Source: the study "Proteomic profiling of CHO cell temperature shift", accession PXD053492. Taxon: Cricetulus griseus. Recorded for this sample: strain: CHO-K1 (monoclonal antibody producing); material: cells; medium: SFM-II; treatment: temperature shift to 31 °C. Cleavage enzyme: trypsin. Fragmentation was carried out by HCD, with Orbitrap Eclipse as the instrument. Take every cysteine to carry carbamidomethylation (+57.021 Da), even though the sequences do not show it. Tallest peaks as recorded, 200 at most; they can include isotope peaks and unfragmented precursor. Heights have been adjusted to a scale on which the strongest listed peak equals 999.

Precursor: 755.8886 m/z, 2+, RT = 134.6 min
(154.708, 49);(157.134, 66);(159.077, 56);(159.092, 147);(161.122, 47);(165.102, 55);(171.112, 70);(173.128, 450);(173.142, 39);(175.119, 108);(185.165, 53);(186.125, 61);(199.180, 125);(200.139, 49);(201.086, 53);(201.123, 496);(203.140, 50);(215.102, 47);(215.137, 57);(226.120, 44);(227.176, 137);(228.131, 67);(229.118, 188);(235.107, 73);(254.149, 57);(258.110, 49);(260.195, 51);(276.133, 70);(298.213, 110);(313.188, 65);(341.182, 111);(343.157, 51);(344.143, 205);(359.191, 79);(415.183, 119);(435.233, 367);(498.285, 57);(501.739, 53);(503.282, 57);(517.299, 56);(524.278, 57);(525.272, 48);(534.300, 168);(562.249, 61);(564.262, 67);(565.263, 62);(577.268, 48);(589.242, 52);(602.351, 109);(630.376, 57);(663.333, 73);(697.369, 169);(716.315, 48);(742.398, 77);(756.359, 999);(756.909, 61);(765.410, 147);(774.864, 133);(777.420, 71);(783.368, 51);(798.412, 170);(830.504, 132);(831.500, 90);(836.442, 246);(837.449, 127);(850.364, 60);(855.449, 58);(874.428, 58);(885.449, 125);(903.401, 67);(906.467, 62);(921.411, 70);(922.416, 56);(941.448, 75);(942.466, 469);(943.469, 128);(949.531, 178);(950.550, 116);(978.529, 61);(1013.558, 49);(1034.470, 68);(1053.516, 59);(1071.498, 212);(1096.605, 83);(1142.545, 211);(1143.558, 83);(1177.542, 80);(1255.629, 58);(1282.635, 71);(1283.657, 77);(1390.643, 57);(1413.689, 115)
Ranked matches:
1) DIDAFIAYVGADLK: confident
Theoretical neutral mass: 1509.7715 Da; Share of listed intensity explained: 21%; Bond coverage: 9 of 13
Fragment assignments: a2 at 201.123; y8 at 836.442; b3 at 344.143; b2 at 229.118; y9 at 949.531; y7 at 765.410; y8 13C at 837.449; b4 at 415.183; y6 at 602.351; y10 at 1096.605; VGA internal at 228.131; b5 at 562.249; y5 at 503.282; y2 at 260.195